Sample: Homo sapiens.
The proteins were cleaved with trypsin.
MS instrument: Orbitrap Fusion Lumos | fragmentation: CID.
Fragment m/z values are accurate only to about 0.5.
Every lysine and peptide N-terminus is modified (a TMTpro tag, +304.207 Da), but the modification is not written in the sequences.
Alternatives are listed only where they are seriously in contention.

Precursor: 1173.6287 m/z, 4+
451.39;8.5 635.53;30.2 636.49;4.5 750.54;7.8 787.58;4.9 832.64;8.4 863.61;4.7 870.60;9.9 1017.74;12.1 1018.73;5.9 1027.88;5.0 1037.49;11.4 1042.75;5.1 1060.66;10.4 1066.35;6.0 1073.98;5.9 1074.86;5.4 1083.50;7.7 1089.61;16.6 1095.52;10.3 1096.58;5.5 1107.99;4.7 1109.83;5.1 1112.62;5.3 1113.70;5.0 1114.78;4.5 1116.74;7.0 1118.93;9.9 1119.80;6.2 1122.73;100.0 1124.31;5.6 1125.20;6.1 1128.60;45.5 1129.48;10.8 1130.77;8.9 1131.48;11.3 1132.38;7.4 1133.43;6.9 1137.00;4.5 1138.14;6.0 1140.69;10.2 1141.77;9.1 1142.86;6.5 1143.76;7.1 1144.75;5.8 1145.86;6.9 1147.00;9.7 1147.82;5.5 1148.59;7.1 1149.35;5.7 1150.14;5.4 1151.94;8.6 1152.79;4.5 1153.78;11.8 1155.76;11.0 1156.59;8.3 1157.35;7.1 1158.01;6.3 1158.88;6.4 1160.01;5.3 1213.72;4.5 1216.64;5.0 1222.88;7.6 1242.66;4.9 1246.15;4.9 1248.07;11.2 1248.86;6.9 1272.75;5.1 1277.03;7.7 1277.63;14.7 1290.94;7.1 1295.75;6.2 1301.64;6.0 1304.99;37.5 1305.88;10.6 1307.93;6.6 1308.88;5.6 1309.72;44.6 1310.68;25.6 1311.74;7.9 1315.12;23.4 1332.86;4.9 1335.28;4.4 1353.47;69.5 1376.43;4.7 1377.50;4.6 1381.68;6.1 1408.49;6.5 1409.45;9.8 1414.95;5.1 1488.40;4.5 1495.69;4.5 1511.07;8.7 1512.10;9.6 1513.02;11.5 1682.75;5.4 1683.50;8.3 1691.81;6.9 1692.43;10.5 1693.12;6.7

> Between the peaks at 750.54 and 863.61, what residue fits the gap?
Between the peaks lies a gap of 113.07, matching leucine or isoleucine (L/I), for which the residue mass is 113.08.

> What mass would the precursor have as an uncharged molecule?
The value is 4690.486 Da, the product of (m/z − 1.00728) and 4.

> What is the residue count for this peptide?
Length: 34 residues.

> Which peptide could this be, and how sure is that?
LGNAPAEVDEEGKDINPHIPQYISSVPWYIDPSK - 0.99

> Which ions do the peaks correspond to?
y1: 451.39
y3: 635.53
y4: 750.54
y5: 863.61
y8: 1309.72
y10: 1495.69
b14++: 1017.74
b18++: 1248.07
b18+++: 832.64
b19++: 1304.99
b20++: 1353.47
b23+++: 1037.49
b25+++: 1095.52
b26+++: 1128.60
y24+++ or b16++: 1131.48
y3 isotope: 636.49
y8 isotope: 1310.68

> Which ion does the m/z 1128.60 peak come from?
m/z 1128.60 corresponds to b26+++, i.e. the first 26 residues (LGNAPAEVDEEGKDINPHIPQYISSV), charge 3+.

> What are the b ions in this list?
b14, b18, b19, b20, b23, b25 and b26.

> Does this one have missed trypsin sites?
Missed cleavage count: 1; located after K13.